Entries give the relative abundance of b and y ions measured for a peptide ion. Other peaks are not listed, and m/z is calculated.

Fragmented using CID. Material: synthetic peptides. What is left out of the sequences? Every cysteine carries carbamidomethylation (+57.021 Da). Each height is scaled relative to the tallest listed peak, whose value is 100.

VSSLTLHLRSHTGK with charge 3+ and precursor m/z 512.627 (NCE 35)
147.113 1 y(1)
153.095 1 y(3) 2+
187.108 6 b(2)
204.134 1 y(2)
221.624 1 y(4) 2+
265.140 1 y(5) 2+
274.140 1 b(3)
305.182 1 y(3)
343.191 1 y(6) 2+
387.224 1 b(4)
399.733 2 y(7) 2+
426.253 1 b(8) 2+
442.241 1 y(4)
468.262 3 y(8) 2+
504.303 6 b(9) 2+
524.804 4 y(9) 2+
529.273 1 y(5)
575.328 20 y(10) 2+
601.356 1 b(6)
616.349 1 b(11) 2+
631.870 9 y(11) 2+
666.873 14 b(12) 2+
675.386 100 y(12) 2+
695.383 2 b(13) 2+
718.902 56 y(13) 2+
738.414 1 b(7)
798.458 1 y(7)
851.499 1 b(8)
935.517 1 y(8)
1231.691 1 b(11)

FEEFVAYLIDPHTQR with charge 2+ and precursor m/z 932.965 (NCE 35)
277.118 2 b(2)
303.178 1 y(2)
404.225 2 y(3)
406.161 4 b(3)
490.270 1 y(8) 2+
541.284 3 y(4)
553.229 8 b(4)
607.320 1 y(10) 2+
638.337 100 y(5)
652.298 6 b(5)
723.335 8 b(6)
731.356 3 b(12) 2+
753.364 42 y(6)
794.910 3 y(13) 2+
845.909 1 b(14) 2+
859.431 3 y(14) 2+
866.448 23 y(7)
886.398 12 b(7)
979.532 25 y(8)
999.482 16 b(8)
1112.566 19 b(9)
1142.595 20 y(9)
1213.632 31 y(10)
1227.593 17 b(10)
1312.701 3 y(11)
1459.769 1 y(12)
1461.705 2 b(12)
1562.753 1 b(13)
1690.811 2 b(14)

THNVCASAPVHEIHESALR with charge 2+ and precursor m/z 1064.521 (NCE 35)
353.157 6 b(3)
359.240 1 y(3)
446.272 7 y(4)
452.225 4 b(4)
575.315 7 y(5)
612.256 4 b(5)
644.344 1 y(11) 2+
652.296 1 b(12) 2+
679.862 1 y(12) 2+
683.293 8 b(6)
712.374 18 y(6)
723.378 1 y(13) 2+
770.325 6 b(7)
777.368 2 b(14) 2+
825.458 17 y(7)
838.912 4 y(15) 2+
841.362 24 b(8)
888.446 4 y(16) 2+
920.923 2 b(17) 2+
938.415 1 b(9)
945.468 29 y(17) 2+
954.500 15 y(8)
977.465 2 b(18) 2+
1037.483 16 b(10)
1091.559 23 y(9)
1174.542 7 b(11)
1190.628 5 y(10)
1287.680 100 y(11)
1303.585 14 b(12)
1358.718 21 y(12)
1416.669 9 b(13)
1445.750 26 y(13)
1516.787 17 y(14)
1553.728 5 b(14)
1676.817 17 y(15)
1682.770 8 b(15)
1769.802 1 b(16)
1775.886 5 y(16)
1889.929 2 y(17)
1953.924 4 b(18)

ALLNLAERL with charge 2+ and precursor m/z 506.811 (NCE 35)
185.128 14 b(2)
288.203 15 y(2)
298.213 14 b(3)
301.187 1 y(5) 2+
358.208 1 y(6) 2+
412.255 15 b(4)
414.751 39 y(7) 2+
417.246 23 y(3)
441.264 100 b(8) 2+
471.293 5 y(8) 2+
488.283 84 y(4)
525.340 26 b(5)
596.377 10 b(6)
601.367 18 y(5)
715.410 44 y(6)
725.419 6 b(7)
828.494 32 y(7)
881.520 13 b(8)
941.578 1 y(8)

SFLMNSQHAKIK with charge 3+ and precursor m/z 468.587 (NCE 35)
147.113 1 y(1)
230.168 1 y(4) 2+
235.108 16 b(2)
260.197 1 y(2)
298.698 1 y(5) 2+
348.192 5 b(3)
362.727 1 y(6) 2+
388.292 1 y(3)
406.243 1 y(7) 2+
459.329 2 y(4)
473.216 1 b(8) 2+
479.232 1 b(4)
508.735 1 b(9) 2+
528.785 20 y(9) 2+
572.782 1 b(10) 2+
585.327 100 y(10) 2+
596.388 1 y(5)
629.324 4 b(11) 2+
658.861 3 y(11) 2+
680.307 1 b(6)
724.446 1 y(6)
808.366 1 b(7)
811.478 1 y(7)
925.521 1 y(8)
1016.462 1 b(9)
1056.562 1 y(9)

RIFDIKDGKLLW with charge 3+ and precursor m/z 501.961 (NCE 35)
205.097 4 y(1)
209.134 1 b(3) 2+
270.192 1 b(2)
280.184 1 y(4) 2+
318.181 1 y(2)
366.208 1 y(6) 2+
387.237 1 b(6) 2+
417.261 1 b(3)
430.255 4 y(7) 2+
444.751 3 b(7) 2+
473.261 1 b(8) 2+
486.797 100 y(8) 2+
532.288 62 b(4)
537.309 2 b(9) 2+
544.311 1 y(9) 2+
559.360 1 y(4)
593.851 1 b(10) 2+
616.382 2 y(5)
645.372 7 b(5)
650.393 9 b(11) 2+
674.387 1 y(11) 2+
731.409 12 y(6)
773.467 1 b(6)
859.504 1 y(7)
888.494 1 b(7)
972.588 1 y(8)
1073.610 1 b(9)

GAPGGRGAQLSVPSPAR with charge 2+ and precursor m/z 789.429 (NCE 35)
226.119 1 b(3)
246.156 1 y(2)
283.140 13 b(4)
340.162 4 b(5)
343.209 11 y(3)
430.241 6 y(4)
496.263 25 b(6)
526.286 4 b(12) 2+
527.294 87 y(5)
553.284 7 b(7)
618.328 1 b(14) 2+
619.852 4 y(12) 2+
624.321 8 b(8)
626.362 32 y(6)
648.363 6 y(13) 2+
702.373 6 b(16) 2+
713.394 45 y(7)
725.400 49 y(15) 2+
752.380 11 b(9)
826.478 25 y(8)
865.464 14 b(10)
952.496 17 b(11)
954.537 21 y(9)
1025.574 16 y(10)
1051.564 100 b(12)
1082.595 79 y(11)
1148.617 2 b(13)
1235.649 23 b(14)
1295.718 1 y(13)
1332.702 1 b(15)
1352.739 1 y(14)
1403.739 25 b(16)
1449.792 1 y(15)

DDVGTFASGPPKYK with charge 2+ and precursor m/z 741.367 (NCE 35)
231.061 2 b(2)
310.176 14 y(2)
330.130 5 b(3)
387.151 6 b(4)
388.719 1 y(7) 2+
424.237 2 y(8) 2+
438.271 4 y(3)
488.199 9 b(5)
497.771 5 y(9) 2+
535.324 10 y(4)
576.806 28 y(11) 2+
586.783 1 b(12) 2+
626.340 80 y(12) 2+
632.377 51 y(5)
635.267 9 b(6)
689.398 72 y(6)
706.304 13 b(7)
776.430 100 y(7)
793.336 8 b(8)
847.467 89 y(8)
850.358 7 b(9)
947.411 2 b(10)
994.536 65 y(9)
1044.463 1 b(11)
1095.583 16 y(10)
1152.605 35 y(11)
1172.558 6 b(12)
1251.673 1 y(12)
1335.622 12 b(13)
1366.700 1 y(13)

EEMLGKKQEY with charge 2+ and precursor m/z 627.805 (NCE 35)
182.081 7 y(1)
259.092 22 b(2)
311.124 4 y(2)
348.190 1 y(5) 2+
376.701 4 y(6) 2+
390.133 31 b(3)
433.243 12 y(7) 2+
439.182 9 y(3)
498.763 89 y(8) 2+
503.217 4 b(4)
537.268 100 b(9) 2+
560.238 4 b(5)
563.284 37 y(9) 2+
567.277 31 y(4)
688.333 3 b(6)
695.372 12 y(5)
752.394 83 y(6)
816.428 15 b(7)
865.478 37 y(7)
944.487 11 b(8)
996.518 21 y(8)
1073.530 7 b(9)
1125.561 1 y(9)

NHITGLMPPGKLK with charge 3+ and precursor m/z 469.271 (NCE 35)
147.113 2 y(1)
183.100 1 b(3) 2+
223.160 1 y(4) 2+
233.624 1 b(4) 2+
252.109 4 b(2)
260.197 1 y(2)
271.687 2 y(5) 2+
318.677 3 b(6) 2+
320.213 100 y(6) 2+
365.193 3 b(3)
384.197 8 b(7) 2+
385.733 9 y(7) 2+
388.292 1 y(3)
432.723 7 b(8) 2+
442.275 3 y(8) 2+
445.313 3 y(4)
466.241 1 b(4)
521.310 3 y(10) 2+
523.262 4 b(5)
542.366 31 y(5)
573.808 3 b(11) 2+
577.852 19 y(11) 2+
630.350 4 b(12) 2+
636.346 55 b(6)
639.419 68 y(6)
646.381 4 y(12) 2+
767.387 46 b(7)
770.459 2 y(7)
864.440 1 b(8)
1146.609 1 b(11)